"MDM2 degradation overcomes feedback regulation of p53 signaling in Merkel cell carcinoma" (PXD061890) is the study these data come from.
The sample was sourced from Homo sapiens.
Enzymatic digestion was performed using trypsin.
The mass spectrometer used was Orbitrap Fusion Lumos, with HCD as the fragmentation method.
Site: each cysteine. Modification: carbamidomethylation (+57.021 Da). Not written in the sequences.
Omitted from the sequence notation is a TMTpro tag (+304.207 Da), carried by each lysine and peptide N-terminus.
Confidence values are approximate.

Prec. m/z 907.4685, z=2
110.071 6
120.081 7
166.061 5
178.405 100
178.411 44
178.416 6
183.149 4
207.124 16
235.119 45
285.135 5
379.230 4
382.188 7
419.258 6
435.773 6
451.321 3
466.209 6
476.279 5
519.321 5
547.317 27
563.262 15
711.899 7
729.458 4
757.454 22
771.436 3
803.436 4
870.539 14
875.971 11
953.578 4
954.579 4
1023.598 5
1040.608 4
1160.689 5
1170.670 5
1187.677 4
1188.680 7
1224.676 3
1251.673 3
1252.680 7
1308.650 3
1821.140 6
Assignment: NGAPIIM(ox)SFPHFY
Probability: 0.99
Molecular formula: C80[13C]7H125N17[15N]2O21S | Theoretical neutral mass: 1812.9194 Da | Error: +1.7 ppm | Cleavages seen: 7 of 12 | From protein: Lysosome membrane protein 2 (SCARB2, Q14108) | Position in protein: 331-343 | Taxon: Homo sapiens | Measured neutral mass: 1812.922 Da | Termini: one end was not made by the enzyme
Ions assigned:
m/z 466.21: y3
m/z 563.26: y4
m/z 419.26: b1
m/z 476.28: b2
m/z 547.32: b3
m/z 757.45: b5
m/z 870.54: b6
m/z 1251.67: b9
m/z 953.58: b7-CH4SO
m/z 1040.61: b8-CH4SO
m/z 1187.68: b9-CH4SO
m/z 519.32: a3
m/z 729.46: a5
m/z 382.19: internal FPH
m/z 110.07: immonium H
m/z 120.08: immonium F
m/z 954.58: b7-CH4SO+i